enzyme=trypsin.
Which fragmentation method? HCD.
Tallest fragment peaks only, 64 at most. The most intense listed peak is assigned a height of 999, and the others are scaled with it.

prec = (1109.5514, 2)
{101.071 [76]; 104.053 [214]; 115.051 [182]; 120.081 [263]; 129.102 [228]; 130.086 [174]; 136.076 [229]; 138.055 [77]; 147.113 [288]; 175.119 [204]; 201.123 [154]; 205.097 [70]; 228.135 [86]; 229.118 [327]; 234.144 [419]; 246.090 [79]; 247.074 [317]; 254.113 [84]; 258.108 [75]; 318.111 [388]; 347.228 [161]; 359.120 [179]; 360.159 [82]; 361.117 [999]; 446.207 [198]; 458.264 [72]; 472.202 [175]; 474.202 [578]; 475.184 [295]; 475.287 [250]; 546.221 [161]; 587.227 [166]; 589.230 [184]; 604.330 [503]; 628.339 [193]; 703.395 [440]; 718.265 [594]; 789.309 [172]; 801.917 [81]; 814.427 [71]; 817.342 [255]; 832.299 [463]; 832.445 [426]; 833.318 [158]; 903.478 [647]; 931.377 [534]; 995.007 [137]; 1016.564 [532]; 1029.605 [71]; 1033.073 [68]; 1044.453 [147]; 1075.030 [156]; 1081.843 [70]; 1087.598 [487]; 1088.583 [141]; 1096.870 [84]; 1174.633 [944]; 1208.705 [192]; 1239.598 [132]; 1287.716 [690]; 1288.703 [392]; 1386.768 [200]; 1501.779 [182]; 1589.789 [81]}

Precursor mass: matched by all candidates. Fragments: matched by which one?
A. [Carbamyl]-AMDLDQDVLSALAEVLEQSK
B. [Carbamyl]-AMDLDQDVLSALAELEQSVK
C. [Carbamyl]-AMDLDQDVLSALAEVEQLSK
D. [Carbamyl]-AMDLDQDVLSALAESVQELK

(C)

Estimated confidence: confident, 99%
Peak identities:
361.117: b3
1174.633: y11
1287.716: y12
903.478: y8
474.202: b4
931.377: b8
1016.564: y9
604.330: y5
1087.598: y10
832.299: b7
703.395: y6
832.445: y7
234.144: y2
229.118: internal DL
247.074: internal MD
475.184: internal MDLD
147.113: y1
475.287: y4
129.102: y1-H2O
104.053: imm. M
1386.768: y13
446.207: a4
589.230: b5
115.051: b1
359.120: internal DQD
472.202: internal DLDQ
130.086: y1-NH3
347.228: y3
201.123: internal LS
1044.453: b9
360.159: internal MDL
246.090: b2
101.071: imm. Q
258.108: internal EQ
458.264: y4-NH3
814.427: y7-H2O